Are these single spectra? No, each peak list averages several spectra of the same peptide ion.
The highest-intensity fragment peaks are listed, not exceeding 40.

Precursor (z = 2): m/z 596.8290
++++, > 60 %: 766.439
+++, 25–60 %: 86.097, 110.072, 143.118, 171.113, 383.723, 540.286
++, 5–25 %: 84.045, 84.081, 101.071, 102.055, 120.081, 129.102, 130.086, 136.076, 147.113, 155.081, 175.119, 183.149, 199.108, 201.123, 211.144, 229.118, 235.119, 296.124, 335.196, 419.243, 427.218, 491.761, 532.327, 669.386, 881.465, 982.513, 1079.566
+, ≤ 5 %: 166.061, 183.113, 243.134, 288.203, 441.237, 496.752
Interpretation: LPTDPHLMLR
How sure: 0.99
Mods: none; Elemental formula: C53H89N15O14S; Calculated monoisotopic mass: 1191.6434 Da; Intensity explained: 71%; Bonds covered: 9 of 9; Order taken from the database: none
Peaks accounted for: immonium L/I 86.097; immonium H 110.072; internal-PT-CO 171.113; y1 175.119; a2 183.149; internal-PT 199.108; b2 211.144; internal-PH 235.119; y2 288.203; y5++ 335.196; y6++ 383.723; y3 419.243; b4 427.218; y7++ 441.237; y8++ 491.761; y4 532.327; y9++ 540.286; y5 669.386; y6 766.439; y7 881.465; y8 982.513; y9 1079.566

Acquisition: The biological source of the sample is Escherichia coli. Fragment ions were generated by HCD.